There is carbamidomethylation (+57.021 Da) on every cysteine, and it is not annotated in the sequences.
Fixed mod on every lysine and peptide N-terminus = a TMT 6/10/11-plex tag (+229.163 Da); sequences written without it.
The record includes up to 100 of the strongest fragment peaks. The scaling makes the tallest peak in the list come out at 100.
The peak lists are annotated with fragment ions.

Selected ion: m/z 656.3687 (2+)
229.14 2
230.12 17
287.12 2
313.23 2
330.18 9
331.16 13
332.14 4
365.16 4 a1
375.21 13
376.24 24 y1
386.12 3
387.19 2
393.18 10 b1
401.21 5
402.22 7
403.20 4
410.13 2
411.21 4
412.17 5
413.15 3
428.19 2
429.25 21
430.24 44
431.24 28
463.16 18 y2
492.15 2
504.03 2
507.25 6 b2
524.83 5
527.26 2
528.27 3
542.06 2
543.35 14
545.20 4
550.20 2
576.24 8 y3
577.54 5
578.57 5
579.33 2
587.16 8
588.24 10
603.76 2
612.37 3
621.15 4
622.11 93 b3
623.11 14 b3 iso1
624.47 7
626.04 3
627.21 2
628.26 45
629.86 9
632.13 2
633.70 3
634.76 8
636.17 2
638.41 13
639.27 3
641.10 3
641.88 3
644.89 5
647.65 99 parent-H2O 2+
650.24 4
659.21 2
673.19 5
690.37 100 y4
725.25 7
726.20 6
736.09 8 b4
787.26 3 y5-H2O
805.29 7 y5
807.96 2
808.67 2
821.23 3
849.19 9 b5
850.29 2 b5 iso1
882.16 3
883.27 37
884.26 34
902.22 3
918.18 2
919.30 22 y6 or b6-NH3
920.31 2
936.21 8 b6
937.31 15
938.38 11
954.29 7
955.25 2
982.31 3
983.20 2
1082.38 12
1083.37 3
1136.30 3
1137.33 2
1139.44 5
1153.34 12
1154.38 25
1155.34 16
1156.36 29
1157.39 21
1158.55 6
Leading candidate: YNDNLSK (0.99)
Modified residues: only the fixed ones | Formula: C52[13C]8H96N12[15N]2O18 | Calculated monoisotopic mass: 1310.7236 Da | Cleavages seen: 6 of 6 | Protein match: Citron Rho-interacting kinase (Cit, P49025) | Taxon: Mus musculus | Measured neutral mass: 1310.723 Da | Order not shown by the fragments: none

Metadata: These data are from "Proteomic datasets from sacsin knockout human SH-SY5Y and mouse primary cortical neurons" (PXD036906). Sampled organism(s): Mus musculus. Protease used: trypsin. Ions fragmented via CID. Fragment masses are of low resolution, good to about 0.5 m/z.